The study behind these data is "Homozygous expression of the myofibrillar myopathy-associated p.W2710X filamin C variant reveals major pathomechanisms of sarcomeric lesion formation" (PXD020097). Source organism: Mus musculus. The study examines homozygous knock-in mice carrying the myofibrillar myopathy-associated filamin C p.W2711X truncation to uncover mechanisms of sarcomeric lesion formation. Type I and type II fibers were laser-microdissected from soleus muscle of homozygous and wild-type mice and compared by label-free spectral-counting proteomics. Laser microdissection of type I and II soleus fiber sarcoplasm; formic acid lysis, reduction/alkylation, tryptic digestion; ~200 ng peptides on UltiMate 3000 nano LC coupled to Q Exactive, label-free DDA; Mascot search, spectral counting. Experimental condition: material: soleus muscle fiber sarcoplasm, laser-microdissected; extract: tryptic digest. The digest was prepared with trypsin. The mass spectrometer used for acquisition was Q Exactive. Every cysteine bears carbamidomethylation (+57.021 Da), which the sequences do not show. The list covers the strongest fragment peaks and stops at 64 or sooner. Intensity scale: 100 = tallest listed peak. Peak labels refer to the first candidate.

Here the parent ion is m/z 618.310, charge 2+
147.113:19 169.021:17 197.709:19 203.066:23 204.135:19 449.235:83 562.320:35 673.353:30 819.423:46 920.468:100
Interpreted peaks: 147.113 [y1 +K]; 204.135 [y2 +G]; 449.235 [y5 +GST]; 562.320 [y6 +L]; 819.423 [y8 +EQ]; 920.468 [y9 +T]; 203.066 [b2 +SD]; 673.353 [y7-NH3]
Candidate sequences:
1) SDLTEQLGSTGK: secure, 99%
Mods: none; Molecular formula: C50H86N14O22; Monoisotopic mass: 1234.6041 Da; Share of listed intensity explained: 91%; Backbone bonds with an ion: 7 of 11; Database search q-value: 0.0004; Observed mass: 1234.605 Da; Peptide ends: one end was not made by the enzyme